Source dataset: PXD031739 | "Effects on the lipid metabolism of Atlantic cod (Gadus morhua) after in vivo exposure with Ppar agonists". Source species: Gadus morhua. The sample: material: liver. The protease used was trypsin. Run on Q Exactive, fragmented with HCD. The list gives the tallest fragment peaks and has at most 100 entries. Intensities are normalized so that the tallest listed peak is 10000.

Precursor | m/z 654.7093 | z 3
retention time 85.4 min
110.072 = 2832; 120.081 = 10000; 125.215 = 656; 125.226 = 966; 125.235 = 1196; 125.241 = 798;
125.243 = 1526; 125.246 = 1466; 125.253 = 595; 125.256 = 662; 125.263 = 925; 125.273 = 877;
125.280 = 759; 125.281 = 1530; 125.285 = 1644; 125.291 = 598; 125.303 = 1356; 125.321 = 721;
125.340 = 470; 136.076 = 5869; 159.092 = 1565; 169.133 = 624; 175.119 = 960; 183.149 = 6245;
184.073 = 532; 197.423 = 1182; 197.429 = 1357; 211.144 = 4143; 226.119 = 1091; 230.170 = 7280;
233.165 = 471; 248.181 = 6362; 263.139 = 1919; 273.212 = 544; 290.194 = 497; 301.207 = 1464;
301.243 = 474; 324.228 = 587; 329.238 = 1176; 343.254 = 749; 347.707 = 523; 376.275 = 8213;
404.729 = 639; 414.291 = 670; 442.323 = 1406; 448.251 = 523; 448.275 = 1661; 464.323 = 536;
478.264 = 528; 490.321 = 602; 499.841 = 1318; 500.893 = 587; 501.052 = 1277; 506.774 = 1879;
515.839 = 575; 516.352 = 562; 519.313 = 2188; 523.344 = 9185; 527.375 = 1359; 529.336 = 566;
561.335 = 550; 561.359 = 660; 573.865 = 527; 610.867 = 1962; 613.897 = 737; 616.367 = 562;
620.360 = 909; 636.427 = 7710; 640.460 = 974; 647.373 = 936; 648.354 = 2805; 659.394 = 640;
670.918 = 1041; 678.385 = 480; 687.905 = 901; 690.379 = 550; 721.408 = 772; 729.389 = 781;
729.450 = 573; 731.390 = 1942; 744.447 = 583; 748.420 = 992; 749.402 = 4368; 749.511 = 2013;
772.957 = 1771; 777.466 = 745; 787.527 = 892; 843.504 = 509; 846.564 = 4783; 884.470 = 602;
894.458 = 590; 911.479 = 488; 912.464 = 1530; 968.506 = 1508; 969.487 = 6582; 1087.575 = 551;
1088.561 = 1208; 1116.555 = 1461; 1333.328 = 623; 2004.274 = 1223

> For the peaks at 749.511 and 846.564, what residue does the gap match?
For a gap of 97.053, the match is proline (P), with residue mass 97.053.

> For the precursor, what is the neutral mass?
1961.106 Da, from (m/z − 1.00728) × 3.

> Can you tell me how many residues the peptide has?
13 amino acid residues.

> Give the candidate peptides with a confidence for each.
[+229.1629]-AFAQ[+0.9840]TYGFPIIFK[+229.1629] - almost certain

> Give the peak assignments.
mz,ion
120.081,imm(F)
136.076,imm(Y)
183.149,internal PI-CO
211.144,internal PI
230.170,tag ion
273.212,a1
301.207,b1
324.228,internal PII
376.275,y1
448.275,b2
519.313,b3
523.344,y2
620.360,a4
636.427,y3
648.354,b4
721.408,a5
731.390,b5-H2O
749.402,b5
749.511,y4
846.564,y5
884.470,a6
894.458,b6-H2O
912.464,b6
969.487,b7
1088.561,a8
1116.555,b8

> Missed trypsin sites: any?
Zero.

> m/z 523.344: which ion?
The ion y2 accounts for m/z 523.344: the last 2 residues (FK), charge 1+.